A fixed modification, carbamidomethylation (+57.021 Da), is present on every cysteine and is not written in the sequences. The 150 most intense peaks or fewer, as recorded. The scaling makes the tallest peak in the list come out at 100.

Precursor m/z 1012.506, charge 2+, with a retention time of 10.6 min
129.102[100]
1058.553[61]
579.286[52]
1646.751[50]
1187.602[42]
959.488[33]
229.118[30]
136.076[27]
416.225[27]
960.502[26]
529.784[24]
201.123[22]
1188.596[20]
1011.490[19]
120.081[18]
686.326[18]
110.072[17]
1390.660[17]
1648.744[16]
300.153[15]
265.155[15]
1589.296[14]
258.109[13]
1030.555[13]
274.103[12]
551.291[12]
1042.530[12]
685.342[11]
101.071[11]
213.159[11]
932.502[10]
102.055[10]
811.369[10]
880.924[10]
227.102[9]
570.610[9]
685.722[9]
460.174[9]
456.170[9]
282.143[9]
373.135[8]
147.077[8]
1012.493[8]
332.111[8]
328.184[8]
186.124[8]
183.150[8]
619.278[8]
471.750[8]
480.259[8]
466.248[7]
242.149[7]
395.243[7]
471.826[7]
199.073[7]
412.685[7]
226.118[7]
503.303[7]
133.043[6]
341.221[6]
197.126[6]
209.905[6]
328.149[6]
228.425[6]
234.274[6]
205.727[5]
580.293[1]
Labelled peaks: 265.16 = y2, 416.23 = b4, 579.29 = b5, 959.49 = b9, 1058.55 = b10, 529.78 = b10^2, 1187.60 = b11, 1646.75 = b16, 686.33 = b13-H2O^2, 551.29 = a5, 1012.49 = prec^2, 258.11 = int(DAA), 274.10 = int(SDA), 282.14 = int(PPS), 300.15 = int(ADI), 328.18 = int(VVE), 373.14 = int(DAAD), 102.06 = imm. E, 120.08 = imm. F, 136.08 = imm. Y, 580.29 = b5 isotope, 1188.60 = b11 isotope
ID: ASTRYPPSVVESDAADIVF [highly likely]
Modified residues: none; Chemical formula: C90H138N22O31; Calculated monoisotopic mass: 2022.9898 Da; Share of listed intensity explained: 47%; Source protein: Collagen alpha-3(VI) chain (Col6a3, E9PWQ3); Species: Mus musculus; Neutral mass: 2022.997 Da

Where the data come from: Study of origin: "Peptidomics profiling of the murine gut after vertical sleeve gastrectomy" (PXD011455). Source species: Mus musculus. Conditions of this sample: extract: 80% acetonitrile supernatant, HLB solid phase extraction, reduced and alkylated peptides. Enzyme: none (no digestion step). For these measurements the instrument was Q Exactive.